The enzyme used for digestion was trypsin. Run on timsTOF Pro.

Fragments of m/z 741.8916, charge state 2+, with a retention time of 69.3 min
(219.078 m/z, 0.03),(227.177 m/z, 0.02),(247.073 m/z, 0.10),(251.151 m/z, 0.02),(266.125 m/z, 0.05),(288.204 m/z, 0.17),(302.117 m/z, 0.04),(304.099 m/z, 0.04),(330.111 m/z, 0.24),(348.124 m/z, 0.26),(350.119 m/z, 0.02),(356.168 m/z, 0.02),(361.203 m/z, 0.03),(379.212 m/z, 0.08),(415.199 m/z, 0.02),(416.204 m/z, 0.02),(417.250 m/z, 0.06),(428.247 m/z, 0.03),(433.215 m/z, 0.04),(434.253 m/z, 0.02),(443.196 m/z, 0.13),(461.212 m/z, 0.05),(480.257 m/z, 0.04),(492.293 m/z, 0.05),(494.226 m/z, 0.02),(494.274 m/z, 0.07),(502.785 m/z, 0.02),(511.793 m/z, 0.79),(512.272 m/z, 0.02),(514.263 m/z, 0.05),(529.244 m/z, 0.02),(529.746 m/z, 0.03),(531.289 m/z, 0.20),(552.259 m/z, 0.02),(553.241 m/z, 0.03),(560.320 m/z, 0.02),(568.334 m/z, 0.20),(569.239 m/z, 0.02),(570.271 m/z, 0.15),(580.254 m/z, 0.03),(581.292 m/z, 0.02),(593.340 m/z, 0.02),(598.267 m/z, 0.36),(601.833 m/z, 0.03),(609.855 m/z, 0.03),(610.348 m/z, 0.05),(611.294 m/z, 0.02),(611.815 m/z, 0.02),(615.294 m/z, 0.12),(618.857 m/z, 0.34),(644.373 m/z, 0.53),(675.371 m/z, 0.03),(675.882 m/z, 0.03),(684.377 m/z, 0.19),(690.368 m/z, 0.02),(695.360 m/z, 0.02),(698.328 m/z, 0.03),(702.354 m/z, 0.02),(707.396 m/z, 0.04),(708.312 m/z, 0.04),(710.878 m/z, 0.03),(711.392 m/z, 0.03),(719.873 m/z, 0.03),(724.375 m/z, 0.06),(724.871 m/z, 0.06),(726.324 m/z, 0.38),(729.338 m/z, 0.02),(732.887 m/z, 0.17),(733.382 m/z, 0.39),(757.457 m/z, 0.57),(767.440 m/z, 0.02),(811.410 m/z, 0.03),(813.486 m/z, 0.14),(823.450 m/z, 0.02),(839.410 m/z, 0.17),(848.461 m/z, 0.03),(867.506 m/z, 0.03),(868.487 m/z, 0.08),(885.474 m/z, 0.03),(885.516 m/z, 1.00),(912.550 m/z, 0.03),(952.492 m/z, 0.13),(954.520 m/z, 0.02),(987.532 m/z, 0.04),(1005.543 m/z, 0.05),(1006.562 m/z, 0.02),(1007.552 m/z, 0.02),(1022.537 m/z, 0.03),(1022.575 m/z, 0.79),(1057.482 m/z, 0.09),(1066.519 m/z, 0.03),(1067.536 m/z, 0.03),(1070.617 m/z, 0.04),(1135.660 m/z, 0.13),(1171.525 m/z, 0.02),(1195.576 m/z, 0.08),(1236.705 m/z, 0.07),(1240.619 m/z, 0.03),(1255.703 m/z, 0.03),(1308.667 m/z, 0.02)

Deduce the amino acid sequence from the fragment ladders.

Neutral mass 1481.769 Da (precursor m/z 741.8916, 2+).

From the C-terminus, the y series, with water plus one proton (19.018) as its origin:
y2 288.204: +269.186 = tentatively L/I + R, order unknown
y3 417.250: +129.046 = E
y4 531.289: +114.039 = N
y5 644.373: +113.084 = L/I
y6 757.457: +113.084 = L/I
y7 885.516: +128.059 = Q
y8 1022.575: +137.059 = H
y9 1135.660: +113.085 = L/I
y10 1236.705: +101.045 = T
From the last y ion to the intact peptide (MH+): 246.07 = tentatively D + M, order unknown

b ions, from the N-terminus, starting at a proton (1.007):
b2 247.073: +246.066 = tentatively D + M, order unknown
b3 348.124: +101.051 = T
b4 461.212: +113.088 = L/I
b5 598.267: +137.055 = H
b6 726.324: +128.057 = Q
b7 839.410: +113.086 = L/I
b8 952.492: +113.082 = L/I
b10 1195.576: +243.084 = tentatively D + Q, or E + N, or G + W, order unknown
b11 1308.667: +113.091 = L/I
From the final b ion to the whole peptide (MH+ minus water): 156.10 = R

So far the sequence reads [gap 246.066]TLHQLLNELR, with masses in place of the unread parts. L is written for L/I.

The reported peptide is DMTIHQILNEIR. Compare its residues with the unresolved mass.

246.066: DM, 246.067 by calculation
The peptide's calculated mass is 1481.766 Da.

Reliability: 99%
Annotated peaks: 219.08 = a(2), 227.18 = int. IL, 247.07 = b(2), 251.15 = int. IH, 266.13 = int. HQ, 288.20 = y(2), 330.11 = b(3)-H2O, 348.12 = b(3), 379.21 = int. IHQ, 417.25 = y(3), 433.22 = a(4), 434.25 = y(7)-H2O^2+, 443.20 = b(4)-H2O, 461.21 = b(4), 480.26 = int. TIHQ, 492.29 = int. IHQI, 502.79 = y(8)-H2O^2+, 511.79 = y(8)^2+, 514.26 = y(4)-NH3, 531.29 = y(4), 568.33 = y(9)^2+, 570.27 = a(5), 580.25 = b(5)-H2O, 598.27 = b(5), 609.86 = y(10)-H2O^2+, 610.35 = y(10)-NH3^2+, 618.86 = y(10)^2+, 644.37 = y(5), 675.37 = y(11)-H2O^2+, 684.38 = y(11)^2+, 698.33 = a(6), 708.31 = b(6)-H2O, 726.32 = b(6), 732.89 = parent-H2O^2+, 733.38 = parent-NH3^2+, 757.46 = y(6), 811.41 = a(7), 839.41 = b(7), 867.51 = y(7)-H2O, 868.49 = y(7)-NH3, 885.52 = y(7), 952.49 = b(8), 1005.54 = y(8)-NH3, 1022.58 = y(8), 1135.66 = y(9), 1195.58 = b(10), 1236.71 = y(10), 1308.67 = b(11)